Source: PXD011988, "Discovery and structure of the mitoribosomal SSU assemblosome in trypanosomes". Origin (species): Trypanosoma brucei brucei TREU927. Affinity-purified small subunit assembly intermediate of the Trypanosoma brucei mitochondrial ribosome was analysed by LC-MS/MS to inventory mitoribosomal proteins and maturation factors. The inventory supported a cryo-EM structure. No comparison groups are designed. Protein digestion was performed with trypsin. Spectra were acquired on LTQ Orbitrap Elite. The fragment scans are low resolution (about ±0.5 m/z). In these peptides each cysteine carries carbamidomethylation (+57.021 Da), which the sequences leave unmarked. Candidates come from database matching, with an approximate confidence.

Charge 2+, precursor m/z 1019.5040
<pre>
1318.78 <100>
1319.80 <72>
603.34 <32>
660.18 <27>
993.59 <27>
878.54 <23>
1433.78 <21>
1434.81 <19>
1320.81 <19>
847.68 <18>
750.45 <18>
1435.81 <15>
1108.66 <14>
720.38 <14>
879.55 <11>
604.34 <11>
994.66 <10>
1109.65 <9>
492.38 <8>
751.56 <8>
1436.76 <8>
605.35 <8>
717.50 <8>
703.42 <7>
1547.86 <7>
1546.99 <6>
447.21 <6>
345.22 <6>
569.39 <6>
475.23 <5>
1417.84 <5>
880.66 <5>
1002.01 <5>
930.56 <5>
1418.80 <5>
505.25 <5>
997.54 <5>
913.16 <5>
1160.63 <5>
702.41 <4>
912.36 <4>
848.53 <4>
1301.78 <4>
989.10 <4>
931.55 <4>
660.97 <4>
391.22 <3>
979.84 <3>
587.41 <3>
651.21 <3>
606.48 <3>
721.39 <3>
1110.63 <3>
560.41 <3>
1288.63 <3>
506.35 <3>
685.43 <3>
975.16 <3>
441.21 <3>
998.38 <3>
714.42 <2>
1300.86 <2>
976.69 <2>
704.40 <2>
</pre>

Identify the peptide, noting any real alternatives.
{"TNEFIDPIDDKFPMSIR": "very high, 99%"}

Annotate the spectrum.
1318.78 y11, 1319.80 y11 isotope, 603.34 y5, 660.18 y11^2, 993.59 y8, 878.54 y7, 1433.78 y12, 1434.81 y12 isotope, 847.68 y14^2, 750.45 y6, 1108.66 y9, 720.38 b6, 879.55 y7 isotope, 604.34 y5 isotope, 994.66 y8 isotope, 1109.65 y9 isotope, 492.38 b4, 751.56 y6 isotope, 605.35 b5, 717.50 y12^2, 703.42 b6-NH3, 1547.86 y13 isotope, 1546.99 y13, 345.22 b3, 475.23 b4-NH3, 1417.84 b12-H2O, 930.56 b8, 1160.63 b10, 702.41 b6-H2O, 1301.78 y11-NH3, 587.41 b5-H2O, 606.48 b5 isotope, 721.39 b6 isotope, 1288.63 b11, 506.35 y4, 1300.86 y11-H2O, 704.40 b6-NH3 isotope